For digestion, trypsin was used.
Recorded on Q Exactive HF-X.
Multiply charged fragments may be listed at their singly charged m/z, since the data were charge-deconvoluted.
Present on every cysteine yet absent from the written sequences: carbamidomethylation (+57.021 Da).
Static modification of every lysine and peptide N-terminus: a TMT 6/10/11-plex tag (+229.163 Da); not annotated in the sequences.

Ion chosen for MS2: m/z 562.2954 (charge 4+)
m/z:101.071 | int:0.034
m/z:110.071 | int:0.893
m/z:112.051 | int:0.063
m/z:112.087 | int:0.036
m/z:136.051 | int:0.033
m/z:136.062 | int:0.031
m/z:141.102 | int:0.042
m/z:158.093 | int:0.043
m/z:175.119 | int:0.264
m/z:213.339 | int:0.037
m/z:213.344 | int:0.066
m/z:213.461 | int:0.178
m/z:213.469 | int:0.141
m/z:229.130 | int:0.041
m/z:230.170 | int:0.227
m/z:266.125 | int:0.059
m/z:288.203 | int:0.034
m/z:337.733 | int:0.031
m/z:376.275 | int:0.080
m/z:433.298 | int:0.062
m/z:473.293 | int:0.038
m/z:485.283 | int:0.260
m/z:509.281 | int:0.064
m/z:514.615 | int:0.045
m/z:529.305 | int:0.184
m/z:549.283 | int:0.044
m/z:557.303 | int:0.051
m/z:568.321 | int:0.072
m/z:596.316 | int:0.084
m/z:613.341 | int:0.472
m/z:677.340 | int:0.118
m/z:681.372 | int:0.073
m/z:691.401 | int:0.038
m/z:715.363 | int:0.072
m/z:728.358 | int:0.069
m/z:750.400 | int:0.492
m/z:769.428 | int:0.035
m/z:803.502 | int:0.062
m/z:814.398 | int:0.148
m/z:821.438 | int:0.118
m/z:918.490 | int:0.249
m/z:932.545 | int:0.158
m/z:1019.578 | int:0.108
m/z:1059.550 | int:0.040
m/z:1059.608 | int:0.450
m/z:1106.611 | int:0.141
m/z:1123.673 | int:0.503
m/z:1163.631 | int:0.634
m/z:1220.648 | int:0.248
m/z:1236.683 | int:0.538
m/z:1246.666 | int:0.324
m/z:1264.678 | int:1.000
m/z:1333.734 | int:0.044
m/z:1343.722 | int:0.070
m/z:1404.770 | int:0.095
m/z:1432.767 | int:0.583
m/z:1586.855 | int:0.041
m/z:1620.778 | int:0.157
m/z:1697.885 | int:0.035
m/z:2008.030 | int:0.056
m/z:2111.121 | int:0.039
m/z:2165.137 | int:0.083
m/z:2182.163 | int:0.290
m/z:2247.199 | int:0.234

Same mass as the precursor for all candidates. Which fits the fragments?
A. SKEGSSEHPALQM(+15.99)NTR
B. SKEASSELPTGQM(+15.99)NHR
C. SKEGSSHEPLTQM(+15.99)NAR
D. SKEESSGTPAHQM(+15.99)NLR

SKEESSGTPAHQM(+15.99)NLR, option D. Ion matches (b and y): 4 for A, 3 for B, 3 for C and 15 for D.

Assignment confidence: 0.99
Assignments: {"1264.678": "b8", "110.071": "H immonium", "1163.631": "b7", "1432.767": "b10", "1236.683": "a8", "750.400": "y6-CH4SO", "613.341": "y5-CH4SO", "1246.666": "b8-H2O", "175.119": "y1", "485.283": "y4-CH4SO", "918.490": "y8-CH4SO", "230.170": "cleaved tag", "932.545": "b4", "814.398": "y6", "1106.611": "b6", "821.438": "y7-CH4SO", "677.340": "y5", "1019.578": "b5", "1404.770": "a10", "681.372": "b9(2+)", "1343.722": "b9-H2O", "803.502": "b3", "266.125": "int. HQ", "549.283": "y4", "158.093": "y1-NH3", "112.087": "R-NH3 immonium", "1697.885": "b12", "101.071": "Q immonium", "288.203": "y2", "337.733": "b2(2+)"}